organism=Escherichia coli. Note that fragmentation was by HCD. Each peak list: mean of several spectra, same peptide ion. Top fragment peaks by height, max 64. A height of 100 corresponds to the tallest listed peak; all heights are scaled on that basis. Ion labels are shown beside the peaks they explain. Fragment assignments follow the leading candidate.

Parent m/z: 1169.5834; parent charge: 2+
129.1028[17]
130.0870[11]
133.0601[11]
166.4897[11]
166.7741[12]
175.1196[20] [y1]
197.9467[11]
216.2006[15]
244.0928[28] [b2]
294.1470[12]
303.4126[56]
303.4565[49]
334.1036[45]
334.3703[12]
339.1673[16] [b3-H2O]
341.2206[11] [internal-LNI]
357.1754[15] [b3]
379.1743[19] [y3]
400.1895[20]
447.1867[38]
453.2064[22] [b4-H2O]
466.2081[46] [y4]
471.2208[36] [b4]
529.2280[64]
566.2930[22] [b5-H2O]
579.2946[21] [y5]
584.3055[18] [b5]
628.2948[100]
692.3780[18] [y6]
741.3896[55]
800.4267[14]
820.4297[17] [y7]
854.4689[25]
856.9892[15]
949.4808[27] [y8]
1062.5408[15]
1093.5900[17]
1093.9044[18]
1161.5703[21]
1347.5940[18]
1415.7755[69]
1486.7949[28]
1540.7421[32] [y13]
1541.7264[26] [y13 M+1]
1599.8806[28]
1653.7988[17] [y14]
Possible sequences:
1. ENLNITLSDFELEQIISGM[Oxidation]R (0.99)
Theoretical neutral mass: 2337.1522 Da; Matched intensity: 34%; Cleavages seen: 13 of 19